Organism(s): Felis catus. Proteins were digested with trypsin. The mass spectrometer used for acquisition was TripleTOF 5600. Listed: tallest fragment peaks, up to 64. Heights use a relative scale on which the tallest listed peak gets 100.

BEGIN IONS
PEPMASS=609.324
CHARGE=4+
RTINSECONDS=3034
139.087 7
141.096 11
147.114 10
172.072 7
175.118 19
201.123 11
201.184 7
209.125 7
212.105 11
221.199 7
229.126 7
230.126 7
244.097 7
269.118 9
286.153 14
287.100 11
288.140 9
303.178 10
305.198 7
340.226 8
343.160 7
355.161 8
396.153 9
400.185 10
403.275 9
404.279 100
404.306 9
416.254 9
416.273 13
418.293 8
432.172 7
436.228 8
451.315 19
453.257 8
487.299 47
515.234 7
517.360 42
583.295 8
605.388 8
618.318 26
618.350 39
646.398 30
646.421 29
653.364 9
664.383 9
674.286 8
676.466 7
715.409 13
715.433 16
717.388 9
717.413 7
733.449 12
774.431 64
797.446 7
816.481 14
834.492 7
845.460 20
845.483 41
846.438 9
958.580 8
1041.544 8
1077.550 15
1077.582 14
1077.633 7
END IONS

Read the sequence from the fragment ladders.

The neutral mass is 2433.267 Da for the 4+ precursor at m/z 609.324.

y-ion series, C-terminus onward, starting at 19.018 (water plus a proton):
y1 175.118: +156.100 = R
y2 303.178: +128.060 = Q
y3 416.254: +113.076 = L/I
y4 487.299: +71.045 = A
y5 618.350: +131.051 = M
y6 717.413: +99.063 = V
y7 774.431: +57.018 = G
y8 845.460: +71.029 = A
From the final y ion to the full peptide (MH+): 1588.81 = an unresolved gap

b ladder, starting at 1.007 for a proton, read from the N-terminus:
b1 404.279: +403.272 = V with the terminal +304.21
b2 517.360: +113.081 = L/I
b3 646.398: +129.038 = E
b4 733.449: +87.051 = S
b5 834.492: +101.043 = T
b7 1077.582: +243.090 = a gap that may be D + Q, or E + N, or G + W (this step gives no order)

From b 1077.582, y 845.460 and the neutral mass: 512.24 = an unresolved gap

So far the sequence reads [iTRAQ8plex]-VLEST(243.090 Da)(512.24 Da)AGVMALQR, with masses in place of the unread parts. Read L as L or I.

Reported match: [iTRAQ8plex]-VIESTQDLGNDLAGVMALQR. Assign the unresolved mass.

243.090 = QD (calculated 243.086)
512.24 = LGNDL (calculated 512.259)
Peptide mass: 2433.284 Da (calculated).

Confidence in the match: firm
Fragment matches: 172.072 is internal-GN; 175.118 is y(1); 286.153 is y(2)-NH3; 287.100 is internal-GND; 288.140 is internal-GVM; 303.178 is y(2); 343.160 is internal-NDL; 400.185 is internal-DLGN; 404.279 is b(1); 416.254 is y(3); 432.172 is internal-STQD; 487.299 is y(4); 517.360 is b(2); 618.350 is y(5); 646.398 is b(3); 715.433 is b(4)-H2O; 717.413 is y(6); 733.449 is b(4); 774.431 is y(7); 816.481 is b(5)-H2O; 834.492 is b(5); 845.460 is y(8); 1077.582 is b(7)